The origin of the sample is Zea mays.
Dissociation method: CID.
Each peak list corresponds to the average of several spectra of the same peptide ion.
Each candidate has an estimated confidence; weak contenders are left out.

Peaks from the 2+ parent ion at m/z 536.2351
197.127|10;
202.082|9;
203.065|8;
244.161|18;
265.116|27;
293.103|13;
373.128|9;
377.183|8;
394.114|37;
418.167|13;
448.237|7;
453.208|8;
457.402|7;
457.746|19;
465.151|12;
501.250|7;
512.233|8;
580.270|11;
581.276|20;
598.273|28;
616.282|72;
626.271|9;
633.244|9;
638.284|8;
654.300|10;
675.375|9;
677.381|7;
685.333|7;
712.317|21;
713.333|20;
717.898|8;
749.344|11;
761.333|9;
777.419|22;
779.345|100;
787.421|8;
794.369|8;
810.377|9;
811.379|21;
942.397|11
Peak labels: y2 +PK (244.161), y5 +DAA (501.250), y6 +D (616.282), y7 +Y (779.345), y8 +Y (942.397), b2 +EY (293.103), y6-H2O (598.273), y7-H2O (761.333), a2 (265.116), DDAA internal (373.128), YDD internal (394.114), YDDA internal (465.151)
Sequence: EYYDDAAPK (prob. 0.99)
Modifications: none; Elemental formula: C48H66N10O18; Calculated monoisotopic mass: 1070.4557 Da; Share of listed intensity explained: 52%; Bond coverage: 5 of 8